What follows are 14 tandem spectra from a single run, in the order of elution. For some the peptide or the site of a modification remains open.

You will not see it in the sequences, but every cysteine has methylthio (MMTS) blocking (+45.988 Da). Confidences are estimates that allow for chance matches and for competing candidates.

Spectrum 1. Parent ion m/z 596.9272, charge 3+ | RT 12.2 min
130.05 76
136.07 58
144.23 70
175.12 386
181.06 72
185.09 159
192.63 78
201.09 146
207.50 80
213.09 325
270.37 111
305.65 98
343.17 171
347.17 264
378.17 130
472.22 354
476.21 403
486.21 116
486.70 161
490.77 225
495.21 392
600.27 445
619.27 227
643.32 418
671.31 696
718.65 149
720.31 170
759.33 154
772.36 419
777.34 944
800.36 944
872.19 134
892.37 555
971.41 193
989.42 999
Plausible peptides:
1. GREEQAEPDGTE[Methyl]EGDR (good)
PTMs: methylation on E12; Share of listed intensity explained: 88%; Order taken from the database: G1-E3, G14-D15
What each peak is: {"175.12": "y1", "347.17": "y3", "476.21": "y4", "619.27": "y5", "720.31": "y6", "777.34": "y7", "892.37": "y8", "989.42": "y9", "495.21": "y9^2", "343.17": "b3", "472.22": "b4", "600.27": "b5", "671.31": "b6", "800.36": "b7", "759.33": "y7-18", "971.41": "y9-18", "486.21": "y9-18^2", "486.70": "y9-17^2", "643.32": "a6", "772.36": "a7", "185.09": "int PD-28", "201.09": "int AE", "213.09": "int PD"}

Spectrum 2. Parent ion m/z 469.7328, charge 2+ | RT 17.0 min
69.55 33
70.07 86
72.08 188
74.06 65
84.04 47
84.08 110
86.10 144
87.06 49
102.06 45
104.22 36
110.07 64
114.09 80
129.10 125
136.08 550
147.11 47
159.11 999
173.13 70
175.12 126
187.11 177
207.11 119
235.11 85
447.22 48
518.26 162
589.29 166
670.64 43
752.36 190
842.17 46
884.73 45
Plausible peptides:
1. SVYAAE[Methyl]ER (tentative)
2. SVYAAEE[Methyl]R (tentative)
What each peak is, assuming the first: {"175.12": "y1", "447.22": "y3", "518.26": "y4", "589.29": "y5", "752.36": "y6", "187.11": "b2", "159.11": "a2", "207.11": "int YA-28", "235.11": "int YA", "72.08": "immonium V", "84.04": "immonium E-18", "102.06": "immonium E", "136.08": "immonium Y"}

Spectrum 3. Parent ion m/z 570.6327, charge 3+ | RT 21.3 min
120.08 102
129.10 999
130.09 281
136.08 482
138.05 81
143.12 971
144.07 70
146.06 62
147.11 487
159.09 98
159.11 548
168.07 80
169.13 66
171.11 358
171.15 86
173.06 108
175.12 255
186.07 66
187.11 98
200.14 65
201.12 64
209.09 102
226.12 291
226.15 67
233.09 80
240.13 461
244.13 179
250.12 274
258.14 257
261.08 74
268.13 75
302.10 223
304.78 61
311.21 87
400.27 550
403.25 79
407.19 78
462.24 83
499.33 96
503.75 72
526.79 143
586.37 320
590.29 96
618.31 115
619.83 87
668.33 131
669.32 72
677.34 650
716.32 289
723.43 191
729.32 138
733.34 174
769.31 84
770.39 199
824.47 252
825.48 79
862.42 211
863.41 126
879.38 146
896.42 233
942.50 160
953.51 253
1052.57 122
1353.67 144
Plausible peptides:
1. GISVN[Deamidated]GEVETHSVPKR (good)
PTMs: deamidation on N5; Share of listed intensity explained: 49%; Order taken from the database: G1-I2, G6-E7, P14-K15
What each peak is: {"175.12": "y1", "400.27": "y3", "499.33": "y4", "586.37": "y5", "723.43": "y6", "824.47": "y7", "953.51": "y8", "526.79": "y9^2", "619.83": "y11^2", "1353.67": "y12", "677.34": "y12^2", "770.39": "y14^2", "171.11": "b2", "258.14": "b3", "668.33": "y12-18^2", "240.13": "b3-18", "143.12": "a2", "159.11": "int SV-28", "173.06": "int N[Deamidated]G", "187.11": "int SV", "201.12": "int IS", "226.15": "int PK", "302.10": "int N[Deamidated]GE"}

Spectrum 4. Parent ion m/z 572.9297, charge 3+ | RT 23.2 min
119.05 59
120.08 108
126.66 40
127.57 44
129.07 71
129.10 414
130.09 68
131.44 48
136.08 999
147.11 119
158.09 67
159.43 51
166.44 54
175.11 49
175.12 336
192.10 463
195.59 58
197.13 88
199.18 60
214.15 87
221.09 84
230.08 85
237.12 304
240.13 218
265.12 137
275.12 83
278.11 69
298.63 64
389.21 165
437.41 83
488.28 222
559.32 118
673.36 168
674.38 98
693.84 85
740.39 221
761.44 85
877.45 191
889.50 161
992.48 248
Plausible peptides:
1. YTADHHN[Deamidated]GFNAVVDR (good)
PTMs: deamidation on N7; Share of listed intensity explained: 51%; Order taken from the database: Y1-T2, A3-H6, G8-F9, V13-D14
What each peak is: {"175.12": "y1", "389.21": "y3", "488.28": "y4", "559.32": "y5", "673.36": "y6", "877.45": "y8", "992.48": "y9", "265.12": "b2", "158.09": "y1-17", "237.12": "a2", "275.12": "int HH", "120.08": "immonium F", "136.08": "immonium Y"}

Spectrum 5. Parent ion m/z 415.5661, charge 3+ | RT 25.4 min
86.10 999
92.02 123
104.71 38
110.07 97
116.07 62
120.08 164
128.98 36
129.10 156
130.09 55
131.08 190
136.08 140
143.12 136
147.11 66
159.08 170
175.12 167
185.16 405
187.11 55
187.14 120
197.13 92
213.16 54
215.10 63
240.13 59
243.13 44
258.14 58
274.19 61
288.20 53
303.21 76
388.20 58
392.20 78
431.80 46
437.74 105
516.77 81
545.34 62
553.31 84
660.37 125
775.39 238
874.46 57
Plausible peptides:
1. LVSAVN[Deamidated]DIEKR (firm)
PTMs: deamidation on N6; Share of listed intensity explained: 66%; Order taken from the database: L1-V2, S3-A4, I8-E9
What each peak is: {"175.12": "y1", "303.21": "y2", "545.34": "y4", "660.37": "y5", "775.39": "y6", "388.20": "y6^2", "874.46": "y7", "437.74": "y7^2", "516.77": "y9^2", "213.16": "b2", "185.16": "a2", "131.08": "int SA-28", "159.08": "int SA", "187.11": "int VS", "215.10": "int VN[Deamidated]", "240.13": "int EK-18", "243.13": "int IE", "258.14": "int EK", "86.10": "immonium L/I"}

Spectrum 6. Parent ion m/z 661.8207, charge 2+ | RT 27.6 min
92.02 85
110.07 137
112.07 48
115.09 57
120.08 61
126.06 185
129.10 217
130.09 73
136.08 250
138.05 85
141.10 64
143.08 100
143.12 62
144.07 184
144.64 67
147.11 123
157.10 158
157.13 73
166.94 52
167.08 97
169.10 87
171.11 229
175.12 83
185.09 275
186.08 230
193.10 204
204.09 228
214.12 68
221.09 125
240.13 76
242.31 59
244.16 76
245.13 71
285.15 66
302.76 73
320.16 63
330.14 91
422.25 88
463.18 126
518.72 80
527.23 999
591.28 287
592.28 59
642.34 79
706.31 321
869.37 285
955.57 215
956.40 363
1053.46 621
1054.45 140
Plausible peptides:
1. LGVPSYN[Deamidated]GNSASR (firm)
PTMs: deamidation on N7; Share of listed intensity explained: 58%; Order taken from the database: L1-G2, G8-S12
What each peak is: {"175.12": "y1", "591.28": "y6", "706.31": "y7", "869.37": "y8", "956.40": "y9", "1053.46": "y10", "527.23": "y10^2", "171.11": "b2", "245.13": "y2-17", "518.72": "y10-17^2", "143.12": "a2", "129.10": "int GV-28", "157.10": "int GV", "167.08": "int PS-18", "185.09": "int PS", "330.14": "int GNSA", "463.18": "int PSYN[Deamidated]", "136.08": "immonium Y"}

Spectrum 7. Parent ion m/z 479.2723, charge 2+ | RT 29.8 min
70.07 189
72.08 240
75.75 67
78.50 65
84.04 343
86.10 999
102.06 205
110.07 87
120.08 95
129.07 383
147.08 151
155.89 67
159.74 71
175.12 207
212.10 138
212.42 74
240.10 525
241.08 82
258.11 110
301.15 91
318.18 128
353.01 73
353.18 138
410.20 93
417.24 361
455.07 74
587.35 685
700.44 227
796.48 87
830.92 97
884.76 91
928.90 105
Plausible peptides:
1. EQLGIVE[Methyl]R (good)
PTMs: methylation on E7; Share of listed intensity explained: 70%; Order taken from the database: E1-Q2, G4-I5
What each peak is: {"175.12": "y1", "318.18": "y2", "417.24": "y3", "587.35": "y5", "700.44": "y6", "258.11": "b2", "301.15": "y2-17", "240.10": "b2-18", "241.08": "b2-17", "353.18": "b3-18", "410.20": "b4-18", "102.06": "a1", "72.08": "immonium V", "84.04": "immonium E-18", "86.10": "immonium L/I"}

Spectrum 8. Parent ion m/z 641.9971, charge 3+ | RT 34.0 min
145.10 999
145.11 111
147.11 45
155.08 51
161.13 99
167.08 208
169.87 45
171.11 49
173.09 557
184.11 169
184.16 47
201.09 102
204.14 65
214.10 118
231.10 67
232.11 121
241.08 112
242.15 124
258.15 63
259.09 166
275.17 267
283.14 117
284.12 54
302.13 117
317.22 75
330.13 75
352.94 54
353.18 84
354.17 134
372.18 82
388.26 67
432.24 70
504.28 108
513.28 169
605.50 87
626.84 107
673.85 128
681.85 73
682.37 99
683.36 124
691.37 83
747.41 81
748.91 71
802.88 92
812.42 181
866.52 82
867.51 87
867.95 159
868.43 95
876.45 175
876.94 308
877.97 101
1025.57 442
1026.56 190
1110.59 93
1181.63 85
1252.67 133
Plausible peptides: unidentified

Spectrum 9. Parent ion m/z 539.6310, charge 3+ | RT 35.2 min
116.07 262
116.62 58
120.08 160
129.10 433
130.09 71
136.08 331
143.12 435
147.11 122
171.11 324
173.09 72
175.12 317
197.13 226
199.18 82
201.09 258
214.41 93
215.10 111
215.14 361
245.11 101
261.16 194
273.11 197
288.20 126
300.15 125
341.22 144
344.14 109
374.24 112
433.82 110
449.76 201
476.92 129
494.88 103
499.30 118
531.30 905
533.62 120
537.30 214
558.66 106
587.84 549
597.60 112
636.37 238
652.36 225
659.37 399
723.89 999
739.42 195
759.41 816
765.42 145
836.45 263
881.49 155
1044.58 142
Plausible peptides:
1. VAEE[Methyl]IYAATRPNLR (good)
PTMs: methylation on E4; Share of listed intensity explained: 61%; Order taken from the database: A7-R10, P11-N12
What each peak is: {"175.12": "y1", "288.20": "y2", "499.30": "y4", "449.76": "y8^2", "531.30": "y9^2", "587.84": "y10^2", "659.37": "y11^2", "723.89": "y12^2", "759.41": "y13^2", "171.11": "b2", "300.15": "b3", "739.42": "y6-17", "881.49": "y8-17", "143.12": "a2", "173.09": "int AT", "201.09": "int AE", "245.11": "int EE[Methyl]-28", "273.11": "int EE[Methyl]", "344.14": "int AEE[Methyl]", "136.08": "immonium Y"}

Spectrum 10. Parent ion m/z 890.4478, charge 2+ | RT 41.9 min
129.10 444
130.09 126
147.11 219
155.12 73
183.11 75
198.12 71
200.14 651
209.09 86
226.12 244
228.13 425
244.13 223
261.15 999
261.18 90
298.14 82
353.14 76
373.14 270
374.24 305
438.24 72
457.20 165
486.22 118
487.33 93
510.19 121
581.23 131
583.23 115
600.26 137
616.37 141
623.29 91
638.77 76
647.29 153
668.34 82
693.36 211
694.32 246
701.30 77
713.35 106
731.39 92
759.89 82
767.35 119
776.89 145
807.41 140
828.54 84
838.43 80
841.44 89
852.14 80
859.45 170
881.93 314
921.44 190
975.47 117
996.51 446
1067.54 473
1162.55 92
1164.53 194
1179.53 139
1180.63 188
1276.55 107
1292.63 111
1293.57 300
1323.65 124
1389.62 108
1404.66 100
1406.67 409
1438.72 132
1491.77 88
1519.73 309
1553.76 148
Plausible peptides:
1. NLNDE[Methyl]IAHQDELINK (good)
PTMs: methylation on E5; Share of listed intensity explained: 73%; Order taken from the database: N1-L2
What each peak is: {"147.11": "y1", "261.15": "y2", "374.24": "y3", "487.33": "y4", "616.37": "y5", "731.39": "y6", "859.45": "y7", "996.51": "y8", "1067.54": "y9", "1180.63": "y10", "1438.72": "y12", "776.89": "y13^2", "228.13": "b2", "457.20": "b4", "600.26": "b5", "713.35": "b6", "921.44": "b8", "1164.53": "b10", "1293.57": "b11", "647.29": "b11^2", "1406.67": "b12", "1519.73": "b13", "129.10": "y1-18", "130.09": "y1-17", "244.13": "y2-17", "841.44": "y7-18", "583.23": "b5-17", "767.35": "b7-17", "1276.55": "b11-17", "638.77": "b11-17^2", "1389.62": "b12-17", "200.14": "a2", "881.93": "prec-17^2", "373.14": "int NDE[Methyl]", "486.22": "int LNDE[Methyl]"}

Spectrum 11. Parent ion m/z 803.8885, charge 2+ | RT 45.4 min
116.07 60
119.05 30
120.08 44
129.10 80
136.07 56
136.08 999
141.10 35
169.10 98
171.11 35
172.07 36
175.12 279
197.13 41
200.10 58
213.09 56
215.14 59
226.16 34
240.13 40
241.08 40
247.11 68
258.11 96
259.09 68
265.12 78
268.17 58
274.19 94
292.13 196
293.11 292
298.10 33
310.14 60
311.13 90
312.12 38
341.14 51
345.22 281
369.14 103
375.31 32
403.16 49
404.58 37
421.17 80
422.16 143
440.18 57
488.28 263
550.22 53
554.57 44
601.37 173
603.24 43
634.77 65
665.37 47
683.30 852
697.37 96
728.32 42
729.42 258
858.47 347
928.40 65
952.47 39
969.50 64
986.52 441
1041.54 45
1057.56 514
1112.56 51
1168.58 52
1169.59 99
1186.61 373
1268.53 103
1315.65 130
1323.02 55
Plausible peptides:
1. GAYEEAQEQLE[Methyl]AVR (good)
PTMs: methylation on E11; Share of listed intensity explained: 65%; Order taken from the database: G1-Y3
What each peak is: {"175.12": "y1", "274.19": "y2", "345.22": "y3", "488.28": "y4", "601.37": "y5", "729.42": "y6", "858.47": "y7", "986.52": "y8", "1057.56": "y9", "1186.61": "y10", "1315.65": "y11", "292.13": "b3", "421.17": "b4", "550.22": "b5", "969.50": "y8-17", "1168.58": "y10-18", "403.16": "b4-18", "603.24": "b6-18", "171.11": "int AV", "200.10": "int AQ", "241.08": "int EE-18", "258.11": "int QE", "259.09": "int EE", "265.12": "int YE-28", "293.11": "int YE", "422.16": "int YEE", "136.08": "immonium Y"}

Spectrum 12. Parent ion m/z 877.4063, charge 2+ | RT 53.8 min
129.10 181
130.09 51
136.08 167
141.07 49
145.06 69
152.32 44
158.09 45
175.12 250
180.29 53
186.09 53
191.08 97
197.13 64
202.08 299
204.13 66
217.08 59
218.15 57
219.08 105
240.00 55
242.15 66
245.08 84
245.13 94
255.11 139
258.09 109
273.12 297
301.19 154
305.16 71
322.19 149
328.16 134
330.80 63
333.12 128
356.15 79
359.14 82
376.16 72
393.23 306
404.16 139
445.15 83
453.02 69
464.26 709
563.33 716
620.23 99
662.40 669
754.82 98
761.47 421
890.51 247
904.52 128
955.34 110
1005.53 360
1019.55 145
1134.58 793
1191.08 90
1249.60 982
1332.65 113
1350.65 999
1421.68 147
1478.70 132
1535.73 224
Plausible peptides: no peptide assigned

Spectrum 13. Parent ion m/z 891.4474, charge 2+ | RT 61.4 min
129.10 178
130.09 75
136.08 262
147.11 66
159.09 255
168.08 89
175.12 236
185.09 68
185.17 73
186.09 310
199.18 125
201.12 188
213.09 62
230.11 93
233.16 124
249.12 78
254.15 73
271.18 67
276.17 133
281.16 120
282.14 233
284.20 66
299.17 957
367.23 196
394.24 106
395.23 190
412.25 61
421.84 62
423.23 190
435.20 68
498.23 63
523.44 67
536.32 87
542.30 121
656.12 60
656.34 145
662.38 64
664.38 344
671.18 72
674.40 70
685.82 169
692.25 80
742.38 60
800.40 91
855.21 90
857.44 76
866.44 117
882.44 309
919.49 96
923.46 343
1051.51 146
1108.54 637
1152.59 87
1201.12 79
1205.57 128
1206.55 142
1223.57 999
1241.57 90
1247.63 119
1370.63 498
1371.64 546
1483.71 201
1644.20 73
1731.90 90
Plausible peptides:
1. QGLLFN[Deamidated]GQGSDQLFTR (firm)
PTMs: deamidation on N6; Share of listed intensity explained: 70%; Order taken from the database: Q1-G2, S10-D11
What each peak is: {"175.12": "y1", "276.17": "y2", "423.23": "y3", "536.32": "y4", "664.38": "y5", "866.44": "y7", "923.46": "y8", "1051.51": "y9", "1108.54": "y10", "1223.57": "y11", "1370.63": "y12", "685.82": "y12^2", "1483.71": "y13", "742.38": "y13^2", "186.09": "b2", "299.17": "b3", "412.25": "b4", "1205.57": "y11-18", "1206.55": "y11-17", "168.08": "b2-18", "281.16": "b3-18", "282.14": "b3-17", "394.24": "b4-18", "395.23": "b4-17", "542.30": "b5-17", "656.34": "b6-18", "271.18": "a3", "882.44": "prec-18^2", "249.12": "int FT", "284.20": "int GLL", "1371.64": "y12 isotope"}

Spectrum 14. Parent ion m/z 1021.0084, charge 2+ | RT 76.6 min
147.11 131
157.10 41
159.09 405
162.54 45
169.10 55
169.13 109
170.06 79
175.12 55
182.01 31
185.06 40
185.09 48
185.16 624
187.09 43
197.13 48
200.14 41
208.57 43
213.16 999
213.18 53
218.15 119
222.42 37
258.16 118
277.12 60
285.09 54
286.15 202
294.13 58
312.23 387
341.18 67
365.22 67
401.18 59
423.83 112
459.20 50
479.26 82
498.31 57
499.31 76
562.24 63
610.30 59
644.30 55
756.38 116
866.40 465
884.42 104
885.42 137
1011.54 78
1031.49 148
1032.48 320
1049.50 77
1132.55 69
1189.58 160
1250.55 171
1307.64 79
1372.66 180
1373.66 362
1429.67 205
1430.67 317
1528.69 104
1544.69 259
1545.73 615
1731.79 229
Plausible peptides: not identified

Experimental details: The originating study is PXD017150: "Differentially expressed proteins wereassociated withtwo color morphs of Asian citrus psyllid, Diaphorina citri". Biological source: Diaphorina citri. enzyme=trypsin. MS instrument: Q Exactive.